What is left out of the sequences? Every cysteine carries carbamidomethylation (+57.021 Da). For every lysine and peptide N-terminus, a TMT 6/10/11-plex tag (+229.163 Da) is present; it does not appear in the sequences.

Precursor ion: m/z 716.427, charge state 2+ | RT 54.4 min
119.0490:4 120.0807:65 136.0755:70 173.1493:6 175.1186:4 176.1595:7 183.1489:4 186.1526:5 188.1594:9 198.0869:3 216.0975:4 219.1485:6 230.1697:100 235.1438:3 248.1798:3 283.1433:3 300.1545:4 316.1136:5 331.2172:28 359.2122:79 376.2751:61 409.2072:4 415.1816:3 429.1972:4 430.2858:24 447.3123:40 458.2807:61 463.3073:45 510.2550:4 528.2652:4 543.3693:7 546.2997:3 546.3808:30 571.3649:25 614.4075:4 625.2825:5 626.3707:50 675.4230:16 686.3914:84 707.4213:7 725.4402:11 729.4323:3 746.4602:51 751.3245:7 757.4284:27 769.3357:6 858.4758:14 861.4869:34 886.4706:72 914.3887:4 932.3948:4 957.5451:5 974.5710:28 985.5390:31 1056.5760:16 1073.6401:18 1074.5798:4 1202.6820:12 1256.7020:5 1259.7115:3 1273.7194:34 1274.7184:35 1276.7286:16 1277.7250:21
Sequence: EVIDAEVAK
Confidence: firm
Mods: only the fixed ones; Chemical formula: C58[13C]8H112N12[15N]2O20; Monoisotopic mass: 1430.8386 Da; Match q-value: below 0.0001; Order not shown by the fragments: none
Annotation: {"cleaved tag": 230.1697, "b4": 686.3914, "b1": 359.2122, "b6": 886.4706, "b2": 458.2807, "y1": 376.2751, "y5": 746.4602, "y2": 447.3123, "y6": 861.4869, "b7": 985.5390, "y3": 546.3808, "a1": 331.2172, "y7": 974.5710, "b5": 757.4284, "b3": 571.3649, "a2": 430.2858, "y8": 1073.6401, "b8": 1056.5760, "y4": 675.4230, "a6": 858.4758, "a3": 543.3693, "parent-H2O++": 707.4213, "y7-NH3": 957.5451, "internal-DAE": 316.1136, "internal-IDA": 300.1545, "internal-IDAE": 429.1972, "internal-DAEV": 415.1816, "y5-NH3": 729.4323}

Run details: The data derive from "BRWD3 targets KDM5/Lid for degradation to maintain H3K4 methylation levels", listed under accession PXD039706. The sample analysed here came from Drosophila melanogaster. The digesting enzyme was trypsin. The mass spectrometer used was Orbitrap Fusion, with HCD as the fragmentation method.